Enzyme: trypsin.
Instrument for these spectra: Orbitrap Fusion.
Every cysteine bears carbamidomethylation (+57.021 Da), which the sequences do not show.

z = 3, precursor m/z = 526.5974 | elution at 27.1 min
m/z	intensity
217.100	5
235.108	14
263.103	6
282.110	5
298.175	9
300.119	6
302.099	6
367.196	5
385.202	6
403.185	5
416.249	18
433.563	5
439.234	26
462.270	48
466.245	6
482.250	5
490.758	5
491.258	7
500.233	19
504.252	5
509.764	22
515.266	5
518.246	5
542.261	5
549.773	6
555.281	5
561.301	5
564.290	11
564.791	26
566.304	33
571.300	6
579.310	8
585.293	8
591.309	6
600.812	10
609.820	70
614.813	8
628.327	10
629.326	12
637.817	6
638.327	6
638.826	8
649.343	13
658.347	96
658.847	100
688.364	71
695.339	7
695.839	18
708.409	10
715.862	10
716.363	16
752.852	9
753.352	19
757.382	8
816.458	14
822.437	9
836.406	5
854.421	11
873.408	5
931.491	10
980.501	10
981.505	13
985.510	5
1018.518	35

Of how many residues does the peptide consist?
It has 14 residues.

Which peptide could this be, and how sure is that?
FDPSISDKPEPFAK (prob. 0.99)

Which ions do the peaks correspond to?
462.270 y4; 591.309 y5 +E; 688.364 y6 +P; 816.458 y7 +K; 931.491 y8 +D; 466.245 y8++; 1018.518 y9 +S; 509.764 y9++; 566.304 y10++ +I; 609.820 y11++ +S; 658.347 y12++ +P; 439.234 y12+++; 715.862 y13++ +D; 263.103 b2 +FD; 600.812 y11-H2O++; 649.343 y12-H2O++; 542.261 b5-H2O; 235.108 a2; 282.110 internal DPS-H2O; 298.175 internal PSI; 300.119 internal DPS; 500.233 internal PSISD; 628.327 internal PSISDK; 658.847 y12++ 13C; 716.363 y13++ 13C
Looks chimeric with: ADDFFGTDKFPTSK [z=3] - 302.099 b3; 579.310 y5; 822.437 y7; 980.501 y9